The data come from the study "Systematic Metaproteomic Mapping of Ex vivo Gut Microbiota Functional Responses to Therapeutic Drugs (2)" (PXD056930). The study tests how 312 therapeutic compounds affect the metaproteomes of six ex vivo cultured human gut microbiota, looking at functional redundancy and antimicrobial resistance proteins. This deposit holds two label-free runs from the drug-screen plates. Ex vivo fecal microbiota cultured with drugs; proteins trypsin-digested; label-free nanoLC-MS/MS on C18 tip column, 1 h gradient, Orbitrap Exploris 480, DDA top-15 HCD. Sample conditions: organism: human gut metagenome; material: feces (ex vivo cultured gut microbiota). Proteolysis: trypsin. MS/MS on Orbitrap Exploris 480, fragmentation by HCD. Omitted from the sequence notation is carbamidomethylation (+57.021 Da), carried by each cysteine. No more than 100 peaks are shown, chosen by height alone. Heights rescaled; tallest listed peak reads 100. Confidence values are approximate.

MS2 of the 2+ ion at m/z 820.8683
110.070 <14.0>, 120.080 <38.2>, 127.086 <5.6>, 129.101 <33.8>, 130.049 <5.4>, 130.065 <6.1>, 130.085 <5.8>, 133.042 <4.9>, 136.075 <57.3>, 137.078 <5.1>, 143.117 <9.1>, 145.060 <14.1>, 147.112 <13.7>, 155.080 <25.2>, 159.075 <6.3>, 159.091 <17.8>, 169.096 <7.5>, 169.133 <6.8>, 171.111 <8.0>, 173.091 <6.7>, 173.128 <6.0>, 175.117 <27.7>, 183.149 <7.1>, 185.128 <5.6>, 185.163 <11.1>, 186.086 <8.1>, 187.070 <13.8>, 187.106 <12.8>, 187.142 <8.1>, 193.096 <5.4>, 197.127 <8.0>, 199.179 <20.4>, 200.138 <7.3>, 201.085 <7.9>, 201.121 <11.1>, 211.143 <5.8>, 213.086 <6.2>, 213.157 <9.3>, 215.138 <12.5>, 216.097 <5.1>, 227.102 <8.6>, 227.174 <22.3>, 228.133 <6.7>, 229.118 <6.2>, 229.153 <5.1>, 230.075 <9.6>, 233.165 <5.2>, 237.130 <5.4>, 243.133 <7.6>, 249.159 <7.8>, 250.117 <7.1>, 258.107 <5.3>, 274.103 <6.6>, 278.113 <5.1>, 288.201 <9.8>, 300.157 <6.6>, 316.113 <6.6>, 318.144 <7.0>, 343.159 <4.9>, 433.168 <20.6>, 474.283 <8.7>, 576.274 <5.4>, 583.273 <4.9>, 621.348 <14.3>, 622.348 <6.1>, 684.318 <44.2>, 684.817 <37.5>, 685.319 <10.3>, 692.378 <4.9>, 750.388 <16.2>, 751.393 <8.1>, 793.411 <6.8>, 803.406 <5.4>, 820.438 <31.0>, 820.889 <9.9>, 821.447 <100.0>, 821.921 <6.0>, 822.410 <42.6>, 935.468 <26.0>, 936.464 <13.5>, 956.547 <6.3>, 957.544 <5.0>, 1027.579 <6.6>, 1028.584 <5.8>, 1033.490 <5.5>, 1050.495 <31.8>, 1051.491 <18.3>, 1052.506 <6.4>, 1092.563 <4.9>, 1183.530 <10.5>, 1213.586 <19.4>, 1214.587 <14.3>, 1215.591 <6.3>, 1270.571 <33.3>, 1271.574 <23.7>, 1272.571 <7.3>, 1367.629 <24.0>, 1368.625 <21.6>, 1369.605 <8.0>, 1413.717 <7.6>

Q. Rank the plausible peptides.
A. SGEPGYDNAEFWIR [confident]

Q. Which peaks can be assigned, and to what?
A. 175.117 (y1), 288.201 (y2), 474.283 (y3), 621.348 (y4), 750.388 (y5), 935.468 (y7), 1050.495 (y8), 1270.571 (y10), 1367.629 (y11), 684.318 (y11^2), 145.060 (b2), 274.103 (b3), 318.144 (int. PGY), 433.168 (int. PGYD), 120.080 (imm. F), 136.075 (imm. Y), 159.091 (imm. W), 137.078 (imm. Y M+1), 622.348 (y4 M+1), 684.817 (y11^2 M+1), 685.319 (y11^2 M+2), 751.393 (y5 M+1), 936.464 (y7 M+1), 1051.491 (y8 M+1), 1271.574 (y10 M+1), 1272.571 (y10 M+2), 1368.625 (y11 M+1)

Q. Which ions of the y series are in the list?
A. y1, y2, y3, y4, y5, y7, y8, y10 and y11.